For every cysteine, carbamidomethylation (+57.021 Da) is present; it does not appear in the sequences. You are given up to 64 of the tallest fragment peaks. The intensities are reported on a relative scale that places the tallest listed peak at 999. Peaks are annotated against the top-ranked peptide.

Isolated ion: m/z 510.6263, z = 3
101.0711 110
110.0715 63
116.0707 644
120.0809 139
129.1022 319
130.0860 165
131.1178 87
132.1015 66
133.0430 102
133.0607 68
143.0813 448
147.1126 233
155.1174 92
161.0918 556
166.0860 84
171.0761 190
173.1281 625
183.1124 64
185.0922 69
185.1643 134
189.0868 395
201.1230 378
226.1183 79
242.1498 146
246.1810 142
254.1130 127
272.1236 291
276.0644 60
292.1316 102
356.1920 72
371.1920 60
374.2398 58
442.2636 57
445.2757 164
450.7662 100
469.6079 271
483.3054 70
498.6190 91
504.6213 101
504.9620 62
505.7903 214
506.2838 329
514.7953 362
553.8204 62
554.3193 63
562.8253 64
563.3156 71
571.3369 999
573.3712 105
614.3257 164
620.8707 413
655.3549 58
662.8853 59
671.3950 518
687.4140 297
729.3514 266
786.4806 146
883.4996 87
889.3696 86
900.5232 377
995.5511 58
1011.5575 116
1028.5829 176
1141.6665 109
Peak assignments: y1 = 147.1126; y2 = 246.1810; y3 = 374.2398; y4 = 445.2757; y5 = 573.3712; y6 = 687.4140; y7 = 786.4806; y8 = 900.5232; y8^2 = 450.7662; y9 = 1028.5829; y9^2 = 514.7953; y10 = 1141.6665; y10^2 = 571.3369; y11^2 = 620.8707; y12^2 = 671.3950; b2 = 189.0868; y1-H2O = 129.1022; y1-NH3 = 130.0860; y8-NH3 = 883.4996; y9-NH3 = 1011.5575; y9-NH3^2 = 506.2838; y10-NH3^2 = 562.8253; y12-NH3^2 = 662.8853; b2-H2O = 171.0761; b3-H2O = 272.1236; b4-H2O = 371.1920; a2 = 161.0918; prec-H2O^3 = 504.6213; TV-CO internal = 173.1281; TV-H2O internal = 183.1124; TV internal = 201.1230; IQ internal = 242.1498; IQN internal = 356.1920; TVIQ internal = 442.2636; immonium Q = 101.0711
Peptide: STTVIQNVNKAQVK (99%)
Cleavages seen: 12 of 13
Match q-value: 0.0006
Protein match: V-type proton ATPase subunit D (ATP6V1D, Q9Y5K8)
Order taken from the database: S1-T2

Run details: The sample was sourced from Homo sapiens. Conditions of this sample: material: prefrontal cortex, sarkosyl-insoluble filament extract; clinical group: FTLD-TDP type C; extract: sarkosyl-insoluble, chymotrypsin digest; fraction: 4. Enzyme: chymotrypsin. MS instrument: Q Exactive Plus | fragmentation: HCD.